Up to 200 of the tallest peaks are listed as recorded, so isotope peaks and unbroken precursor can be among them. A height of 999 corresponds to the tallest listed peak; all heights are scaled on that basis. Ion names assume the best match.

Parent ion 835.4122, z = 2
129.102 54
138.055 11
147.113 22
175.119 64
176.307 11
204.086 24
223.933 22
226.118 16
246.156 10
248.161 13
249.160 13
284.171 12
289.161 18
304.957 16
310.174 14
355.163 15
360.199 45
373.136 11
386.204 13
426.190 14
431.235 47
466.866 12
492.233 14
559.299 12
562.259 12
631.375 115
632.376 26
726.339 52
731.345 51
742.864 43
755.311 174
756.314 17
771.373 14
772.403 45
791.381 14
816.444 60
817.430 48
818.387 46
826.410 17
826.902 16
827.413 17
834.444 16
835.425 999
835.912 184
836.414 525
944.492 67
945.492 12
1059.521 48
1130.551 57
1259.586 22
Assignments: y1 = 175.119, y3 = 289.161, y4 = 360.199, y5 = 431.235, y10 = 816.444, y11 = 944.492, y12 = 1059.521, y13 = 1130.551, y14 = 1259.586, y16 2+ = 742.864, y17 2+ = 771.373, b7 = 726.339, b12-NH3 2+ = 562.259, parent-H2O 2+ = 826.410, int(PQ) = 226.118, int(PQE) = 355.163, y11 M+1 = 945.492
Proposed peptide: KGPQEADQGGTAVAAGGR
Estimated confidence: almost certain, 99%
Theoretical neutral mass: 1668.8180 Da
Precursor mass error: -4.9 ppm
Taxon: Mus musculus

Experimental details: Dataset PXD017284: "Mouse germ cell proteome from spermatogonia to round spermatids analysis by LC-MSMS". Sample: Mus musculus. The sample: material: male germ cells; time: round spermatids; fraction: fraction 1. Protein digestion was performed with trypsin. Precursors were fragmented using HCD; instrument: Q Exactive HF.